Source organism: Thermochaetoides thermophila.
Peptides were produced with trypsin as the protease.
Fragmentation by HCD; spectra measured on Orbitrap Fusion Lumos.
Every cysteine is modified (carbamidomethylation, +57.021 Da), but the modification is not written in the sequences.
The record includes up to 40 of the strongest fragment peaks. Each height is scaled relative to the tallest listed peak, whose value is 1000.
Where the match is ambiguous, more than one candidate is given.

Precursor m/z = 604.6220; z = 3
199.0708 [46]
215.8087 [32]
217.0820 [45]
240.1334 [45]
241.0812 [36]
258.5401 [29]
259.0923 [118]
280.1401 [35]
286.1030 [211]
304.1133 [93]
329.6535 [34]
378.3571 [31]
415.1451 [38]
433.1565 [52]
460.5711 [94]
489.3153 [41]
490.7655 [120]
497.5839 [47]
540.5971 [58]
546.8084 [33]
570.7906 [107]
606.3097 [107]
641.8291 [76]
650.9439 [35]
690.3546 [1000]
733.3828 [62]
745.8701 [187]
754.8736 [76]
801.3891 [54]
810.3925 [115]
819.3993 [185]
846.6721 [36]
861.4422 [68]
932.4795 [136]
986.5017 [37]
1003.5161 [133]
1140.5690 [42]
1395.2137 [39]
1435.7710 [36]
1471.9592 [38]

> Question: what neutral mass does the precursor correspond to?
Using (m/z − 1.00728) × 3, the mass is 1810.844 Da.

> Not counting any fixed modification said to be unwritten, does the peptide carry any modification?
No, there is none to report.

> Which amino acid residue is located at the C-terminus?
Arginine, i.e. R.

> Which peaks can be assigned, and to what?
489.32 y4; 733.38 y6 +ED; 861.44 y7 +Q; 932.48 y8 +A; 1003.52 y9 +A; 1140.57 y10 +H; 570.79 y10²⁺; 606.31 y11²⁺ +A; 641.83 y12²⁺ +A; 690.35 y13²⁺ +P; 754.87 y14²⁺ +E; 819.40 y15²⁺ +E; 304.11 b3 +SSE; 433.16 b4 +E; 745.87 y14-H2O²⁺; 810.39 y15-H2O²⁺; 286.10 b3-H2O; 415.15 b4-H2O; 199.07 int(SE-H2O); 217.08 int(SE); 240.13 int(PAA); 241.08 int(EE-H2O); 259.09 int(EE); 280.14 int(AAH)

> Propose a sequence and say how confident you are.
SSEEPAAHAAQEDVSKR (prob. 99%)

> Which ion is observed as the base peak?
m/z 690.3546 is assigned as y13²⁺, that is, the last 13 residues (PAAHAAQEDVSKR), charge 2+.

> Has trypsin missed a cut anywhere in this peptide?
Missed cleavages: 1; C-terminal to K16.

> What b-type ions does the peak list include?
b3 and b4.